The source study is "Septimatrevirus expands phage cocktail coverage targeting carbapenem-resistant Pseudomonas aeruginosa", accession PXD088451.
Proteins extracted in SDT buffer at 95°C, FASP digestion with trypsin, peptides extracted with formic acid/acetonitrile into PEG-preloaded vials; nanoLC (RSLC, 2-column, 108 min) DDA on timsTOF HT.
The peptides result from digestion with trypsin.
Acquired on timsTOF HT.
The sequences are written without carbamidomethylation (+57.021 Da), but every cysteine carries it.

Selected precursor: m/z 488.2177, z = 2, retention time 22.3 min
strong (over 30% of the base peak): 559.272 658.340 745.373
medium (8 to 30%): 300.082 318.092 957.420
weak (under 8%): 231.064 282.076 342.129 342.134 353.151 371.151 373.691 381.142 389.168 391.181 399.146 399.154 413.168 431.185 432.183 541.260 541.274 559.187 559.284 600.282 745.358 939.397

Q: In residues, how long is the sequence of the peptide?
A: Peptide length = 9 residues.

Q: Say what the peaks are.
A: b2 231.064, b3-H2O 300.082, b3 318.092, internal PED 342.129, y3 391.181, b4-H2O 399.154, internal APED 413.168, y5-H2O 541.260, y5 559.272, y6 658.340, y7 745.373

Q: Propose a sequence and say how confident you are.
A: DDSVAPEDK, probability 98%